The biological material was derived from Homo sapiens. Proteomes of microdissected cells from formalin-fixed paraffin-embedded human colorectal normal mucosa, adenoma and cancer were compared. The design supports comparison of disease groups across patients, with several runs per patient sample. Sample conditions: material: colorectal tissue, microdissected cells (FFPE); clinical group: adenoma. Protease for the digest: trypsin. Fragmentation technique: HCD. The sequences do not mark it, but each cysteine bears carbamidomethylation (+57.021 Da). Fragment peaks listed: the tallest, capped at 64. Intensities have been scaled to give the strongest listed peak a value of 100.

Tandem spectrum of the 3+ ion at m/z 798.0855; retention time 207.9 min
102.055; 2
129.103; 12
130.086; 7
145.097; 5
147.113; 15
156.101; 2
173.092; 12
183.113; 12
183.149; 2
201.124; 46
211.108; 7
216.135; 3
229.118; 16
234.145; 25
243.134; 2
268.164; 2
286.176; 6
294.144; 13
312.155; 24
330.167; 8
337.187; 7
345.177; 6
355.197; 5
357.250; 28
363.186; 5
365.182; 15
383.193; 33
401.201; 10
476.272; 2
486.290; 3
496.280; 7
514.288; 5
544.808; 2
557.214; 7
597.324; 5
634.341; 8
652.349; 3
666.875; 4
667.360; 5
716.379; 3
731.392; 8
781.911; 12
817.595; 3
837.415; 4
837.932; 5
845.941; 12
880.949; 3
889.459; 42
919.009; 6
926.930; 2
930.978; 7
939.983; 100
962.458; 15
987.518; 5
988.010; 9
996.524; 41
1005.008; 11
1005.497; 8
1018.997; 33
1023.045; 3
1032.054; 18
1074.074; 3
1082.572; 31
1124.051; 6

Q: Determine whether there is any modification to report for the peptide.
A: No.

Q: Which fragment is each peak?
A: 147.113 [y1], 234.145 [y2], 363.186 [y3], 476.272 [y4], 634.341 [y6], 544.808 [y10^2], 666.875 [y12^2], 731.392 [y13^2], 781.911 [y14^2], 845.941 [y15^2], 889.459 [y16^2], 939.983 [y17^2], 996.524 [y18^2], 1032.054 [y19^2], 1082.572 [y20^2], 229.118 [b2], 330.167 [b3], 401.201 [b4], 514.288 [b5], 129.103 [y1-H2O], 130.086 [y1-NH3], 216.135 [y2-H2O], 345.177 [y3-H2O], 173.092 [y3-H2O^2], 716.379 [y7-NH3], 880.949 [y16-NH3^2], 930.978 [y17-H2O^2], 987.518 [y18-H2O^2], 988.010 [y18-NH3^2], 1023.045 [y19-H2O^2], 211.108 [b2-H2O], 312.155 [b3-H2O], 383.193 [b4-H2O], 496.280 [b5-H2O], 597.324 [b6-H2O], 102.055 [a1], 201.124 [a2], 486.290 [a5], 243.134 [internal-LE], 268.164 [internal-TAL-H2O], 286.176 [internal-TAL]

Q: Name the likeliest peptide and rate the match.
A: EVTALTSQTEMLRAQVSALESK - 0.99

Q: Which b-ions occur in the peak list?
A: b2, b3, b4 and b5.

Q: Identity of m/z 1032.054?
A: The ion observed at m/z 1032.054 is y19^2. It represents the last 19 residues (ALTSQTEMLRAQVSALESK), charge 2+.

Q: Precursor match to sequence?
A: That is an error of +1.3 ppm, since the calculated m/z is 798.0845.